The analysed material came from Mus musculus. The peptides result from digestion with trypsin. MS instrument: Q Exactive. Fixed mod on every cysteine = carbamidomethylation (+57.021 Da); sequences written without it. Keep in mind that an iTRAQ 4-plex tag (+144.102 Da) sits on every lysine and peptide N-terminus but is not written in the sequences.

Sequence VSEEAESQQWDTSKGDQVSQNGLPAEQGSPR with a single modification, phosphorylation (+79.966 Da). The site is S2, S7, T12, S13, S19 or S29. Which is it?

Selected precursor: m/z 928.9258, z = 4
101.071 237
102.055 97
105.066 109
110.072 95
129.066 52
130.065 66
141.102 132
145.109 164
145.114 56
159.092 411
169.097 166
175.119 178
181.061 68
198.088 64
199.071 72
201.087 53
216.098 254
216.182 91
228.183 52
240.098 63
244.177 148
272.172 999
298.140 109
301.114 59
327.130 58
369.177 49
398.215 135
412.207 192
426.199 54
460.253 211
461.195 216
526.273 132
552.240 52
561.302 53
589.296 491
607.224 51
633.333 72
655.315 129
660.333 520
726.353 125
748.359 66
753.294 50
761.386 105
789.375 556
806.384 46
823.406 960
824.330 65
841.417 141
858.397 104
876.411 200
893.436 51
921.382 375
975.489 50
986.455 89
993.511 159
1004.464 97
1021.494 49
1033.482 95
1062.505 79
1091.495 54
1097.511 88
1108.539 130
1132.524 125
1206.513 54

y8 2+ at 461.195, y7 at 824.330 and y8 at 921.382 can be matched with the modification on S29, but not with it on S19. The modification must be on S29, not on S13, to fit y8 2+ at 461.195, y8 at 921.382 and b16 2+ at 1033.482. On the basis of y8 2+ at 461.195, y8 at 921.382 and b16 2+ at 1033.482, the site that fits is S29, not T12. The modification sits at S29, so the peptide is VSEEAESQQWDTSKGDQVSQNGLPAEQGS(ph)PR.

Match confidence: confident, 99%
Explained peaks: 101.071 [Q immonium], 102.055 [E immonium], 141.102 [PA-CO internal], 145.109 [intact tag], 159.092 [W immonium], 169.097 [PA internal], 175.119 [y1], 198.088 [SQ-H2O internal], 201.087 [EA internal], 216.098 [SQ internal], 216.182 [a1], 244.177 [b1], 272.172 [y2], 298.140 [PAE internal], 301.114 [GDQ internal], 398.215 [y4-H3PO4], 412.207 [y8-H3PO4 2+], 426.199 [PAEQ internal], 460.253 [b3], 461.195 [y8 2+], 526.273 [y5-H3PO4], 561.302 [a4], 589.296 [b4], 607.224 [y5-NH3], 655.315 [y6-H3PO4], 660.333 [b5], 726.353 [y7-H3PO4], 753.294 [y6], 789.375 [b6], 823.406 [y8-H3PO4], 824.330 [y7], 858.397 [b7-H2O], 876.411 [b7], 921.382 [y8], 986.455 [b8-H2O], 993.511 [y10-H3PO4], 1004.464 [b8], 1033.482 [b16 2+], 1091.495 [y10], 1097.511 [b17 2+], 1132.524 [b9]